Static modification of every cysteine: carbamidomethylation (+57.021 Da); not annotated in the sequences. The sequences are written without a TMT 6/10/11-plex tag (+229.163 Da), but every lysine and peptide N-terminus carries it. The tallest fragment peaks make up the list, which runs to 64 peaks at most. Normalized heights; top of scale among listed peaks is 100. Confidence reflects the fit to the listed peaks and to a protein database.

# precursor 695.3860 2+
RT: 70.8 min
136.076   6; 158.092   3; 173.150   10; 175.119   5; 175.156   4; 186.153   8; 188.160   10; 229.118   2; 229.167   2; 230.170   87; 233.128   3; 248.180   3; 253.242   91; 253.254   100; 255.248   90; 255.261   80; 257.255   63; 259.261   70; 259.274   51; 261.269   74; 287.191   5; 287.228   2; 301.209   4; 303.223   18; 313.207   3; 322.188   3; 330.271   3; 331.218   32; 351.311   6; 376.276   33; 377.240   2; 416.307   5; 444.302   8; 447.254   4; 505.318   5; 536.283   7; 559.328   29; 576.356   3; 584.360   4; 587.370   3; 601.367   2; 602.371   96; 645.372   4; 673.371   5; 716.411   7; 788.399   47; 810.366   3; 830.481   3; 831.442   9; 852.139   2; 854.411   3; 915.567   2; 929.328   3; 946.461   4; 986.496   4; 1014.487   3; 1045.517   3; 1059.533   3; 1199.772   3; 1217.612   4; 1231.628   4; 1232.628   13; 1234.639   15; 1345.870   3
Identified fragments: 376.276 -> y1 +K; 505.318 -> y2 +E; 602.371 -> y3 +P; 831.442 -> y5 +ND; 946.461 -> y6 +D; 331.218 -> b1 +T; 444.302 -> b2 +I; 559.328 -> b3 +D; 673.371 -> b4 +N; 788.399 -> b5 +D; 1014.487 -> b7 +PE; 584.360 -> y3-H2O; 303.223 -> a1; 416.307 -> a2; 645.372 -> a4; 986.496 -> a7; 230.170 -> tag ion
Possible peptides:
1. TIDNDPEK (confidence 0.99)
Modifications: only the fixed ones
Monoisotopic mass: 1388.7553 Da
Error: +1.5 ppm
Intensity explained: 33%

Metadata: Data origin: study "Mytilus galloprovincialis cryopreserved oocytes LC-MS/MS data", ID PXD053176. Sample source (organism): Mytilus galloprovincialis. Experimental condition: material: oocytes; multiplexed conditions: seawater control, DMSO 1.5 M, ethylene glycol 1.5 M, each cryoprotectant with flash freezing or monitored slow freezing; fraction: 2. Cleaved with trypsin. The mass spectrometer used for acquisition was LTQ Orbitrap Elite.